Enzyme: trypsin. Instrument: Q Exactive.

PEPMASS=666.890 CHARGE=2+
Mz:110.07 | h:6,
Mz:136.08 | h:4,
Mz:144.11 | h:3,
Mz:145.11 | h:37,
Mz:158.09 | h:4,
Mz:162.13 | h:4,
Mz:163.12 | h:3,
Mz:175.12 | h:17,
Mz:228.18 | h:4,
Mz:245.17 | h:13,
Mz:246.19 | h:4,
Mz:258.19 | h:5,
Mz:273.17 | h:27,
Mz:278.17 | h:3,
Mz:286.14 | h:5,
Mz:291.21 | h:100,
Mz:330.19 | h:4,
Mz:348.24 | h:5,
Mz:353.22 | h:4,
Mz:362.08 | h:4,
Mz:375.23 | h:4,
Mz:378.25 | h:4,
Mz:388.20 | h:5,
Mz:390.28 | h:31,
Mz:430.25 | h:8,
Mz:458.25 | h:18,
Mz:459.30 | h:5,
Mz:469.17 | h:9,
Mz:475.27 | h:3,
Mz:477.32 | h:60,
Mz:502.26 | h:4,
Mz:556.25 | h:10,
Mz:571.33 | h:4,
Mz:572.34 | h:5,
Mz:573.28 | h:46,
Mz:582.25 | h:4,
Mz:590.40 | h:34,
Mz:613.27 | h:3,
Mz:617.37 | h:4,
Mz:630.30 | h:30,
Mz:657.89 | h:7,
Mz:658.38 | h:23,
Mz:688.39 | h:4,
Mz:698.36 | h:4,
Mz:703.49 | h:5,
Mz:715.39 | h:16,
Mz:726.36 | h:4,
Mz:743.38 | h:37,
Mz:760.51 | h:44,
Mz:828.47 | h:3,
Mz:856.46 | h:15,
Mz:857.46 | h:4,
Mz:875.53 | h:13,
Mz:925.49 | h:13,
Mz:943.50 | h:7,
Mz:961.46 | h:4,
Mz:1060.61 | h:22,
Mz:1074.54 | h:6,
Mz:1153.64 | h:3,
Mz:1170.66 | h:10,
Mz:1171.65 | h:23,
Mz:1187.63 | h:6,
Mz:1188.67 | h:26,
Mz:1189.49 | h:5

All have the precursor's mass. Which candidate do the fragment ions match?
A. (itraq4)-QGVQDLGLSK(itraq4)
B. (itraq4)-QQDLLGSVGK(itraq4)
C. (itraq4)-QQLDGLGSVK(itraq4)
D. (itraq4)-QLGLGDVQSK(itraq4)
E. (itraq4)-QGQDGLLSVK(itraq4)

Choose E, (itraq4)-QGQDGLLSVK(itraq4).

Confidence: 99%
Ion assignments: whole tag = 145.11; a_1 = 245.17; b_1 = 273.17; int(DGL) = 286.14; y_1 = 291.21; b_2 = 330.19; y_2 = 390.28; a_3 = 430.25; b_3 = 458.25; y_3-H2O = 459.30; y_3 = 477.32; b_4-NH3 = 556.25; b_4 = 573.28; y_4 = 590.40; b_5-NH3 = 613.27; b_5 = 630.30; precursor-H2O(2+) = 657.89; precursor-NH3(2+) = 658.38; y_5 = 703.49; a_6 = 715.39; b_6-NH3 = 726.36; b_6 = 743.38; y_6 = 760.51; a_7 = 828.47; b_7 = 856.46; y_7 = 875.53; b_8-H2O = 925.49; b_8 = 943.50; y_9 = 1060.61